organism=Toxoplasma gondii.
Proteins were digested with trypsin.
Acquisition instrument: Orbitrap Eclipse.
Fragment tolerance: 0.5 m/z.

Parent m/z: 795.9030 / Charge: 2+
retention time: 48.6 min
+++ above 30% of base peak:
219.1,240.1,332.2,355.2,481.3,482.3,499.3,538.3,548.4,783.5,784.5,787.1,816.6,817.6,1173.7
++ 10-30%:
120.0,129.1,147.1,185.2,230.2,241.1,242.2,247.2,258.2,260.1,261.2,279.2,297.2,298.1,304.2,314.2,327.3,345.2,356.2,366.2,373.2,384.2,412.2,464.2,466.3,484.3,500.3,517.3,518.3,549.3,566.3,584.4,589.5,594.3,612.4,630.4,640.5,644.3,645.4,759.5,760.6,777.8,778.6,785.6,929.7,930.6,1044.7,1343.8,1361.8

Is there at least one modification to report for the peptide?
None.

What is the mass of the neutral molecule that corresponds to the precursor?
1589.791 Da, found by subtracting 1.00728 from the m/z and multiplying the difference by 2.

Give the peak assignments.
787.1: parent-H2O^2; 816.6: y9; 332.2: y3; 1173.7: y12; 817.6: y9 iso1; 518.3: y5; 129.1: y1-H2O; 1044.7: y11; 147.1: y1; 929.7: y10; 261.2: y2; 1361.8: y14; 230.2: b2; 759.5: y8; 645.4: b6-NH3; 589.5: y6; 930.6: y10 iso1; 644.3: b6-H2O; 314.2: b3-NH3 or y3-H2O

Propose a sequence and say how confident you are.
#1 QTTSEDIGGLASVANK [99%]

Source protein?
fructose-bisphosphatase (TGME49_205380, A0A125YRB2), residues 93 to 108.

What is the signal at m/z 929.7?
m/z 929.7 is identified as y10, representing the last 10 residues (IGGLASVANK), charge 1+.

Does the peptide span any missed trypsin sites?
No missed cleavages.